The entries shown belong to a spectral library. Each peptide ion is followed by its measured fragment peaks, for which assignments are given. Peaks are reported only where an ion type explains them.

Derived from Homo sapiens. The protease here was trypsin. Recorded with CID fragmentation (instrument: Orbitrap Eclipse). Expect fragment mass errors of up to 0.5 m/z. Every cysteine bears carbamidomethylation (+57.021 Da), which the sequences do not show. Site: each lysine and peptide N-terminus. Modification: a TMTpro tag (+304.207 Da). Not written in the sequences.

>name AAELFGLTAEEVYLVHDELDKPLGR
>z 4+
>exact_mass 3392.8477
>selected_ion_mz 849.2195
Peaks
  548.34 | 169 (a3)
  576.33 | 139 (b3)
  689.39 | 410 (b4)
  742.60 | 665 (y10^2)
  768.56 | 212 (b12^2)
  796.98 | 313 (y18^3)
  874.65 | 229 (y5)
  875.57 | 145 (y5+i)
  893.49 | 257 (b6)
  930.21 | 999 (y13^2)
  979.79 | 506 (y14^2)
  1006.61 | 314 (b7)
  1007.68 | 159 (b7+i)
  1044.13 | 505 (y15^2)
  1107.72 | 137 (b8)
  1108.86 | 531 (y16^2)
  1144.38 | 420 (y17^2)
  1194.91 | 333 (y18^2)
Conf.: 0.99

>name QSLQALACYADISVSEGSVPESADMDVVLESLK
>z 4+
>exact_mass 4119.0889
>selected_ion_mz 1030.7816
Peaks
  451.32 | 265 (y1)
  564.42 | 71 (y2)
  651.43 | 93 (y3)
  763.61 | 141 (b11^2 or y4-NH3)
  780.44 | 47 (y4)
  820.11 | 493 (b12^2)
  832.67 | 52 (b5)
  863.61 | 91 (b13^2)
  893.52 | 73 (y5)
  894.55 | 43 (y5+i)
  919.23 | 999 (y14^2)
  945.55 | 121 (b6)
  946.62 | 55 (b6+i)
  956.67 | 235 (b15^2)
  968.77 | 246 (y15^2)
  1012.30 | 115 (y16^2 or b16-H2O^2)
  1016.65 | 62 (b7)
  1049.79 | 139 (b17^2)
  1105.32 | 146 (y18^2)
  1133.82 | 565 (b19-H2O^2)
  1142.57 | 69 (b19^2)
  1148.86 | 243 (y19^2)
  1176.68 | 47 (b8)
  1241.59 | 81 (y21^2)
  1410.78 | 42 (b10)
  1620.86 | 46 (b12-H2O)
  1638.84 | 123 (b12)
  1639.87 | 115 (b12+i)
  1824.97 | 48 (b14)
Conf.: 0.99

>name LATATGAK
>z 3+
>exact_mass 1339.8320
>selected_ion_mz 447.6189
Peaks
  290.24 | 192 (y3^2)
  322.28 | 109 (b4-H2O^2)
  331.33 | 123 (b4^2)
  340.79 | 296 (y4^2)
  367.38 | 223 (y5-H2O^2)
  372.65 | 329 (b5-H2O^2)
  376.26 | 60 (y5^2)
  381.63 | 646 (b5^2)
  426.90 | 135 (y6^2)
  441.65 | 999 (prec-H2O^3)
  451.33 | 77 (y1)
  452.31 | 24 (y1+i)
  489.35 | 81 (b2)
  490.28 | 17 (b2+i)
  562.40 | 99 (a3 or y3-NH3)
  579.38 | 301 (y3)
  580.44 | 47 (y3+i)
  590.43 | 182 (b3)
  591.54 | 39 (b3+i)
  661.42 | 365 (b4)
  662.43 | 90 (b4+i)
  680.47 | 28 (y4)
  762.46 | 108 (b5)
  763.48 | 36 (b5+i)
Conf.: 0.99